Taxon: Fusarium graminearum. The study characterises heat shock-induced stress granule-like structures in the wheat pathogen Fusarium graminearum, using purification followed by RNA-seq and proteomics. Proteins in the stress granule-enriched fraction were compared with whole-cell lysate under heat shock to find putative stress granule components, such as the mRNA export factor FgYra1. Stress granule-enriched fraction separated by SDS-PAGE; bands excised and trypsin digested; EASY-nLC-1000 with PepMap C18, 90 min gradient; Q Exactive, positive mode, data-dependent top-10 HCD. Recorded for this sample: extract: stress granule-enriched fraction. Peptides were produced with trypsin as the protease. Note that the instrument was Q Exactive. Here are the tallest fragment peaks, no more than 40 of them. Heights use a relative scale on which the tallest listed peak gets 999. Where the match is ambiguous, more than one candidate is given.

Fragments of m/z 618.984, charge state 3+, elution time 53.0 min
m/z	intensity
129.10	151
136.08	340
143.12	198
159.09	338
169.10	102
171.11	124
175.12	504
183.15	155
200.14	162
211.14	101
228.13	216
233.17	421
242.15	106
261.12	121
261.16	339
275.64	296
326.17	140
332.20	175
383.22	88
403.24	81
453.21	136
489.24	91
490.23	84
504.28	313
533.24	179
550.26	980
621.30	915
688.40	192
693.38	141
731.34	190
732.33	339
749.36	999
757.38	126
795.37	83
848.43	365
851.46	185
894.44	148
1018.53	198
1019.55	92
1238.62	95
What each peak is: [(136.08, "imm. Y"), (143.12, "internal AV-CO"), (169.10, "internal AP"), (171.11, "internal AV"), (175.12, "y1"), (200.14, "internal VQ-CO"), (228.13, "internal VQ"), (233.17, "a2"), (242.15, "internal AAV"), (261.12, "internal PY"), (261.16, "b2"), (275.64, "y4++"), (332.20, "b3"), (403.24, "b4"), (453.21, "y3"), (533.24, "y4-NH3"), (550.26, "y4"), (621.30, "y5"), (731.34, "y6-H2O"), (732.33, "y6-NH3"), (749.36, "y6"), (848.43, "y7"), (894.44, "b9"), (1018.53, "y9"), (1238.62, "y11")]
Assignment: FLAAVDGYGLVQAPYDR [99%]
Modifications: none
Molecular formula: C86H127N21O25
Theoretical neutral mass: 1853.9312 Da
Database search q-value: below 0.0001
Protein match: Chromosome 4, complete genome (FG09800.1, I1RZG0)
Protein's organism: Gibberella zeae
Measured neutral mass: 1853.930 Da
Residues the ladder does not order: F1-L2, V5-D6, G7-Y8, Y15-D16